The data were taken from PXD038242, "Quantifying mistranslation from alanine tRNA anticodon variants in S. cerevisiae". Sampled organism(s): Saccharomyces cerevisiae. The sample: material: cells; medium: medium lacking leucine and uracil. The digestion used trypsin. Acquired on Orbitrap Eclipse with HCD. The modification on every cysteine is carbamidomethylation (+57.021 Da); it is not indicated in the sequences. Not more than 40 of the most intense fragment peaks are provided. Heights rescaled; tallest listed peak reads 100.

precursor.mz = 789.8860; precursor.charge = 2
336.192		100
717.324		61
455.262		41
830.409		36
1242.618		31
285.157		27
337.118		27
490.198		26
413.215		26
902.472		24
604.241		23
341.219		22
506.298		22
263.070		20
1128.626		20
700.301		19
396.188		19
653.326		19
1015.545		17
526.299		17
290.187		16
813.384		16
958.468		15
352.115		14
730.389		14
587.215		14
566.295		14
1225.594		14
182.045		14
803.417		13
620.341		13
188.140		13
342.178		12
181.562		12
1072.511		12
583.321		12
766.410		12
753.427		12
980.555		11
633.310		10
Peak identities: {"902.472": "y7+", "803.417": "y6+", "633.310": "y5+"}
ID: [Acetyl]-MSTDSIVK[Acetyl]ASNWR (90%)
Calculated monoisotopic mass: 1577.7508 Da
Bond coverage: 3 of 12
Order not shown by the fragments: M1-I6, A9-R13